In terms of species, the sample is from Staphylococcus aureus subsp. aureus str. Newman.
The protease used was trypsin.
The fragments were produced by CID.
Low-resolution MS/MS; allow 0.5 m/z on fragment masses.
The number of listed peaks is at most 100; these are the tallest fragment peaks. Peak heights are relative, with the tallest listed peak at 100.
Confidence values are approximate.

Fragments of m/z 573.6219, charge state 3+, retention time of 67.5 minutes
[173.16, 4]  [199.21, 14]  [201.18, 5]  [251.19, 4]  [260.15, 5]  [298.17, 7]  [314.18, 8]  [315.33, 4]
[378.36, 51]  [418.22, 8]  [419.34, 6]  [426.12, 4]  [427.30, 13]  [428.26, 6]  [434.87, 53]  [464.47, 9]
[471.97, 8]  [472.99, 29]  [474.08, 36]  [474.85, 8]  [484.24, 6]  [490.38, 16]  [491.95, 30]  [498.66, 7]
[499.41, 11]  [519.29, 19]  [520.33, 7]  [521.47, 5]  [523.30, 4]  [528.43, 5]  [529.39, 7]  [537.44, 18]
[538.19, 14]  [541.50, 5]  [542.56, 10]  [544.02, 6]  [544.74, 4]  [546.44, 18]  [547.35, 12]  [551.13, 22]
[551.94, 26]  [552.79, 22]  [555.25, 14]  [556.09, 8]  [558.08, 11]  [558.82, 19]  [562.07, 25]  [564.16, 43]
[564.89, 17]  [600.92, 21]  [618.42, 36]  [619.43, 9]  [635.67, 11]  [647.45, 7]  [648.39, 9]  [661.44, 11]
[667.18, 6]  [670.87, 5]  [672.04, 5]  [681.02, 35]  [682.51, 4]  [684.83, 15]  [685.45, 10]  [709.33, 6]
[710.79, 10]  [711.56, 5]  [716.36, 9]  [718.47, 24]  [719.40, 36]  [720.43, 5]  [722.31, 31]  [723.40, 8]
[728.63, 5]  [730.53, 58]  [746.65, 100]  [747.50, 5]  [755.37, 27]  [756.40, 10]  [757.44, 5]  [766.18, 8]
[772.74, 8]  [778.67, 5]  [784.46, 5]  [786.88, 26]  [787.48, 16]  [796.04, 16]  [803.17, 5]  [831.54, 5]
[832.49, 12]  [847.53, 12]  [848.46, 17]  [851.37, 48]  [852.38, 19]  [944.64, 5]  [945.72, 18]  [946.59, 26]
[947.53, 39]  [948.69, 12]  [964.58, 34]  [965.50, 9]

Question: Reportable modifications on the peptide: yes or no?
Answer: Yes, the peptide has carbamidomethylation on C11.

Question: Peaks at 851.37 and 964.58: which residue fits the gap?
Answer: The gap is 113.21, which matches leucine or isoleucine (L/I), residue mass 113.08.

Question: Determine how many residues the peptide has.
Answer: Its length is 14 residues.

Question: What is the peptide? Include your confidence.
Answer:
#1 STDRFDEIHVC[Carbamidomethyl]VLK | 99%

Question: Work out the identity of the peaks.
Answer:
y6++ 378.36
y7++ 434.87
y8++ 499.41
y4 519.29
y4 13C 520.33
b10++ 600.92
y5 618.42
y5 13C 619.43
b11++ 681.02
b6 722.31
b6 13C 723.40
b12++ 730.53
y6 755.37
y6 13C 756.40
b13++ 786.88
b7 851.37
b7 13C 852.38
b8 964.58
b8 13C 965.50

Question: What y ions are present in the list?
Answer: y4, y5, y6, y7 and y8.